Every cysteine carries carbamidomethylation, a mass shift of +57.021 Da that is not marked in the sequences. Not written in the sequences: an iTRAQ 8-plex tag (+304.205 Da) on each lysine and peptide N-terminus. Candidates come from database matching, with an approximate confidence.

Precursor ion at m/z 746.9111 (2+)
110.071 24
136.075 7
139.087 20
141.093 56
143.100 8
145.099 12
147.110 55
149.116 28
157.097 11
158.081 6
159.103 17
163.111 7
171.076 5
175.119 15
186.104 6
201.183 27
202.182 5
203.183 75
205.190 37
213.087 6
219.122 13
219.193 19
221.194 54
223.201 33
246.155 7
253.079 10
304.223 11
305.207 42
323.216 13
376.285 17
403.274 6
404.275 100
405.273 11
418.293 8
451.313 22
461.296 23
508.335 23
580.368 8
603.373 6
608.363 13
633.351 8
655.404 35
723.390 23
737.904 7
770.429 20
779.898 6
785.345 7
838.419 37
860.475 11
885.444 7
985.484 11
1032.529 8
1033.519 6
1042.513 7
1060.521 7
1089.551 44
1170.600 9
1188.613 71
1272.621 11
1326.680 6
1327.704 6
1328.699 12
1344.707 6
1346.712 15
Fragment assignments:
| m/z | ion |
|---|---|
| 404.28 | b(1) |
| 1089.55 | y(7) |
| 838.42 | b(5) |
| 655.40 | y(3) |
| 508.34 | y(2) |
| 461.30 | b(2) |
| 723.39 | b(4) |
| 451.31 | y(1) |
| 770.43 | y(4) |
| 376.29 | a(1) |
| 608.36 | b(3) |
| 985.48 | b(6) |
| 580.37 | a(3) |
| 1032.53 | y(6) |
| 885.44 | y(5) |
| 1042.51 | b(7) |
| 737.90 | precursor-H2O(2+) |
Ranking: {"VGFDDFGK": "99%"}
Elemental formula: C55[13C]14H105N15[15N]2O19
Theoretical neutral mass: 1491.8183 Da
Precursor mass error: -7.1 ppm
Intensity explained: 32%
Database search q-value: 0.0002
Measured neutral mass: 1491.808 Da
Residues the ladder does not order: none

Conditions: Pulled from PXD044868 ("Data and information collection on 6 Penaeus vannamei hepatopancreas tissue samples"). The sample originates from Penaeus vannamei. Sample details: material: hepatopancreas; treatment: white spot syndrome virus infection; time: 12 h post infection. The enzyme used for digestion was trypsin. The instrument used was Q Exactive HF.